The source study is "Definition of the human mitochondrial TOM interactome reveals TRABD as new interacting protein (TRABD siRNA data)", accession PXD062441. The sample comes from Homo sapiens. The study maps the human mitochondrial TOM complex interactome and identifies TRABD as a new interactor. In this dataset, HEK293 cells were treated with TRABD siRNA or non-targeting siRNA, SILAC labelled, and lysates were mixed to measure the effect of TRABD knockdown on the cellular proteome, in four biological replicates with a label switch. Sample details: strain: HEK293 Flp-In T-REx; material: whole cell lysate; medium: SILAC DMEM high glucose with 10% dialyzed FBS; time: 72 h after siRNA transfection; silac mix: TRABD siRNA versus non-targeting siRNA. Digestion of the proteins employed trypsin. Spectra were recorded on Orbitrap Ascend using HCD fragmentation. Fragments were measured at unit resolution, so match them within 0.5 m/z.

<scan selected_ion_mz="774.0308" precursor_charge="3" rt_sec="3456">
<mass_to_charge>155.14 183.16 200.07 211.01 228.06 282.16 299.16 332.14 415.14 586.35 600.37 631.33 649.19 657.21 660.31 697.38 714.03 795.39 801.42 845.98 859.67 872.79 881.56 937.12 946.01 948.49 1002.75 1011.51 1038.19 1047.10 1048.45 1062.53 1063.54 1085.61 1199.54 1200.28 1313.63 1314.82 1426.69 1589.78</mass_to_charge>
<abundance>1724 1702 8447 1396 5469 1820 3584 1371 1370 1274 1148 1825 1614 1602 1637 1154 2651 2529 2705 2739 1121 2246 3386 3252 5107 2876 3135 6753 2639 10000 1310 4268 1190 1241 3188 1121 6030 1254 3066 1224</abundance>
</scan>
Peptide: NLAMEATYINHNFSQQC(cam)LR(+10)
Confidence in the match: 99%
Monoisotopic mass: 2319.0764 Da
Intensity explained: 79%
Bonds covered: 13 of 18
Protein: Eukaryotic translation initiation factor 3 subunit D (EIF3D, O15371)
Location: 311-329
Species: Homo sapiens
Measured neutral mass: 2319.071 Da
Stretches of unproven order: N1-L2, S14-Q15, Q16-R19
Peaks accounted for:
200.07 a2
228.06 b2
282.16 b3-NH3
299.16 b3
586.35 y4
600.37 y9++
631.33 y15+++
657.21 y10++
697.38 y5-NH3
714.03 y11++
801.42 y6
845.98 y13++
881.56 y14++
937.12 y15-H2O++
946.01 y15++
948.49 y7
1011.51 y16++
1038.19 y17-H2O++
1047.10 y17++
1062.53 y8
1063.54 y8 M+1
1199.54 y9
1313.63 y10
1314.82 y10 M+1
1426.69 y11
1589.78 y12